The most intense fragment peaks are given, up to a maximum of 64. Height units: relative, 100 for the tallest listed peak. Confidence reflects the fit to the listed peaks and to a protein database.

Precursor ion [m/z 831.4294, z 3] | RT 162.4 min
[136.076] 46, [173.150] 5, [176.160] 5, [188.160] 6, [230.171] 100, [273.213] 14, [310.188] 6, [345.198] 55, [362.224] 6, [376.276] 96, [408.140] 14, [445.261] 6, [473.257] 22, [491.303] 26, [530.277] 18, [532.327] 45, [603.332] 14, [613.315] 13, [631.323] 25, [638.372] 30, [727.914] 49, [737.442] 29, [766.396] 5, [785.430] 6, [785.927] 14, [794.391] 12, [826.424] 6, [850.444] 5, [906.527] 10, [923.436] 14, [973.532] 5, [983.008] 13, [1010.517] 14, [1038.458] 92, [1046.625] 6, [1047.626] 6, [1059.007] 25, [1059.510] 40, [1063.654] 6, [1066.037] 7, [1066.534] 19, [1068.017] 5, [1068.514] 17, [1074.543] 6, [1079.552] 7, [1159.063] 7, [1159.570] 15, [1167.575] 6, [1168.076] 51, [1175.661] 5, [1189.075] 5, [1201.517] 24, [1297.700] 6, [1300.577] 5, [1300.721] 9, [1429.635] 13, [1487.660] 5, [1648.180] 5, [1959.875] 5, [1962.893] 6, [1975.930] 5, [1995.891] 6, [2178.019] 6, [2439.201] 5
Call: (tmt)-DQGTYEDYVEGLRVFDK(tmt), 0.99
Mods: a TMT 6/10/11-plex tag on the N-terminus and a TMT 6/10/11-plex tag on K17 | Calculated mass: 2491.2637 Da | Mass error: +1.1 ppm | Intensity explained: 75% | Source protein: Myosin light polypeptide 6 (MYL6, P60660) | Residues: 82-98 | Organism: Homo sapiens | Stretches of unproven order: V9-E10, G11-R13
Explained peaks:
[136.076] 46 "Imm-Y", [173.150] 5 "?", [176.160] 5 "?", [188.160] 6 "?", [230.171] 100 "cleaved tag", [273.213] 14 "?", [310.188] 6 "?", [345.198] 55 "b1", [362.224] 6 "?", [376.276] 96 "y1", [408.140] 14 "int(YED)", [445.261] 6 "a2", [473.257] 22 "b2", [491.303] 26 "y2", [530.277] 18 "b3", [532.327] 45 "y7 2+", [603.332] 14 "a4", [613.315] 13 "b4-H2O", [631.323] 25 "b4", [638.372] 30 "y3", [727.914] 49 "y10 2+", [737.442] 29 "y4", [766.396] 5 "a5", [785.430] 6 "y11 2+", [785.927] 14 "?", [794.391] 12 "b5", [826.424] 6 "?", [850.444] 5 "?", [906.527] 10 "?", [923.436] 14 "b6", [973.532] 5 "?", [983.008] 13 "?", [1010.517] 14 "y15 2+", [1038.458] 92 "b7", [1046.625] 6 "y7-NH3", [1047.626] 6 "y7-NH3 iso1", [1059.007] 25 "b16 2+", [1059.510] 40 "b16 2+ iso1", [1063.654] 6 "y7", [1066.037] 7 "y16-NH3 2+", [1066.534] 19 "?", [1068.017] 5 "?", [1068.514] 17 "?", [1074.543] 6 "y16 2+", [1079.552] 7 "?", [1159.063] 7 "?", [1159.570] 15 "?", [1167.575] 6 "?", [1168.076] 51 "?", [1175.661] 5 "y8-NH3", [1189.075] 5 "?", [1201.517] 24 "b8", [1297.700] 6 "?", [1300.577] 5 "?", [1300.721] 9 "?", [1429.635] 13 "b10", [1487.660] 5 "?", [1648.180] 5 "?", [1959.875] 5 "?", [1962.893] 6 "?", [1975.930] 5 "?", [1995.891] 6 "?", [2178.019] 6 "?", [2439.201] 5 "?"

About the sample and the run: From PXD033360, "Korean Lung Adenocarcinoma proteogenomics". Species of origin: Homo sapiens. Sample conditions: material: lung tissue; clinical group: never-smoker lung adenocarcinoma without EGFR or ALK alteration; extract: tryptic peptides, high-pH reversed-phase fraction, global proteome; fraction: 9. The sample was digested using trypsin. Fragmentation was carried out by HCD, with Q Exactive as the instrument.